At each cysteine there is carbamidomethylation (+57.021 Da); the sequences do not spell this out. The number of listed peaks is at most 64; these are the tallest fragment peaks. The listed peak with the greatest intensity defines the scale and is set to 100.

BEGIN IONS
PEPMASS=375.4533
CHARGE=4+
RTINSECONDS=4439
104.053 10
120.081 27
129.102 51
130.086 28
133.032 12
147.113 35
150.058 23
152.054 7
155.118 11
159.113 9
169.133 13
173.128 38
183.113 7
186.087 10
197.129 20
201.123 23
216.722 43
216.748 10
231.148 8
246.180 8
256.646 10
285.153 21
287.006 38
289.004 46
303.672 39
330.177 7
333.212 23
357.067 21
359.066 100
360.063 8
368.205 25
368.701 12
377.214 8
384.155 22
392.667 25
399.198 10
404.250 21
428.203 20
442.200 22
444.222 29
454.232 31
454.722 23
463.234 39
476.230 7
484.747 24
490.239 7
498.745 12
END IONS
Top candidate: KFANIGDVIVASVK plus a calcium ion in place of two protons (+37.947 Da), site not determined
Assignment confidence: probable, 90%
Other possibilities: none close
Measured neutral mass: 1497.784 Da
Ions assigned: {"y1": 147.113, "y2": 246.180, "y3": 333.212, "y4": 404.250, "y9²⁺": 463.234, "b7²⁺": 392.667, "b8²⁺": 442.200, "b9²⁺": 498.745, "y1-H2O": 129.102, "y1-NH3": 130.086, "y9-H2O²⁺": 454.232, "y9-NH3²⁺": 454.722, "b3-NH3": 330.177, "b4-NH3": 444.222, "b7-NH3²⁺": 384.155, "NIG internal": 285.153, "immonium F": 120.081}

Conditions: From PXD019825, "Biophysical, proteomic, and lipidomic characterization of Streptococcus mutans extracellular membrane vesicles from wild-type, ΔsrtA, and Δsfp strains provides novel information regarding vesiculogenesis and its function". Source species: Streptococcus mutans serotype C. Streptococcus mutans wild type and deletion mutants of sortase A and the 4'-phosphopantetheinyl transferase Sfp were compared. These runs are the proteomes of cytoplasmic membrane preparations from each strain. The design tests how the gene deletions change the membrane proteome. Recorded for this sample: material: cytoplasmic membrane; medium: Terleckyj defined medium; genotype: wild type. The digestion used trypsin. The instrument used was Q Exactive HF.